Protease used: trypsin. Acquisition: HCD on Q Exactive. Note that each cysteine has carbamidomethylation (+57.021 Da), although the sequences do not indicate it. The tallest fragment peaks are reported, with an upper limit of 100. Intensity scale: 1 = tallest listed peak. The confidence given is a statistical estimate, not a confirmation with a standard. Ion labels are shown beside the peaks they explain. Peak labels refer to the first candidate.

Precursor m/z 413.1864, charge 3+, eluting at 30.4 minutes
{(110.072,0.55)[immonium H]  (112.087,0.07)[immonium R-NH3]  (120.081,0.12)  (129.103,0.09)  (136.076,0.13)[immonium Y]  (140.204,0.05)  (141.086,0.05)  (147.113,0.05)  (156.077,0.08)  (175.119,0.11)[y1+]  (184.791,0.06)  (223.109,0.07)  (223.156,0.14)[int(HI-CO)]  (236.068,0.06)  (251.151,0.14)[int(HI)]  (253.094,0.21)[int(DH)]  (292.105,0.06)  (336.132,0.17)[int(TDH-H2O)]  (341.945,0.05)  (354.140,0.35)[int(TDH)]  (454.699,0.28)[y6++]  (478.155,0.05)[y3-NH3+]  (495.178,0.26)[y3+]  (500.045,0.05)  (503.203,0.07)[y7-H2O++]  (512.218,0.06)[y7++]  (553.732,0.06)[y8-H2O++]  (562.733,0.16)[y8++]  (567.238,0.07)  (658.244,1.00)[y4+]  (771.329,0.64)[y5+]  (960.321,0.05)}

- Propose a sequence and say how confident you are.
  ITDHIYCCR
Confidence in the match: near certain

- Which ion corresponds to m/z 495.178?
  m/z 495.178 is labelled y3+, which refers to the last 3 residues (CCR), charge 1+.

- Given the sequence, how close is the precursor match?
  Referenced to the computed m/z of 413.1866, the error is -0.5 ppm.